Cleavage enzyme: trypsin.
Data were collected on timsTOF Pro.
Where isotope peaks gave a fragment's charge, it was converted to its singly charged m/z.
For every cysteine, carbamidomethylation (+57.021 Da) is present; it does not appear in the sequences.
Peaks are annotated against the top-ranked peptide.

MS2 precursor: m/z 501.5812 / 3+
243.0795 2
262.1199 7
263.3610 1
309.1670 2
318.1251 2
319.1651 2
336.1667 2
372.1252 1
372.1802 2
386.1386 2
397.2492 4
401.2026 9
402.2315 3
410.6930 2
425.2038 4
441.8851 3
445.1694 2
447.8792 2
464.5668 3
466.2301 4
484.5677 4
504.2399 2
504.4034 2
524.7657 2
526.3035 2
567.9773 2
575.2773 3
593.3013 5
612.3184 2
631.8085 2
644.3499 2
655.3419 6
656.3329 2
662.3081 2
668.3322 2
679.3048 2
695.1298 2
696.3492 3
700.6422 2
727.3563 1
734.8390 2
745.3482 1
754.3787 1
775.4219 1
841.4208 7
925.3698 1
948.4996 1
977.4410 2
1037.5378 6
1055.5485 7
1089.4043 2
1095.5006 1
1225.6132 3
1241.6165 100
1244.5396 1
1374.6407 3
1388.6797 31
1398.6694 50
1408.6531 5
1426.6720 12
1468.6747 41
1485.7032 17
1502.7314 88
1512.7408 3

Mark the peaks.
397.2492 [y3 +IHK], 526.3035 [y4 +E], 655.3419 [y5 +E], 841.4208 [y6 +W], 1055.5485 [y7 +K(hib)], 1241.6165 [y9 +GE], 1388.6797 [y10 +F], 262.1199 [b2 +NF], 662.3081 [b5 +GEK(hib)], 977.4410 [b7 +WE], 319.1651 [y5-H2O²⁺], 1037.5378 [y7-H2O], 612.3184 [y9-H2O²⁺], 1502.7314 [parent], 401.2026 [int. GEK(hib)], 445.1694 [int. WEE]

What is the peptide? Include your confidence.
NFGEK(hib)WEEIHK
Match probability: 90%

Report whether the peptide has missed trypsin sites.
The peptide contains none.

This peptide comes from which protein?
Sortilin (Sort1, Q6PHU5), residues 242 to 252.

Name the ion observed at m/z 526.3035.
Ion: y4. m/z: 526.3035. Corresponds to the last 4 residues (EIHK), charge 1+.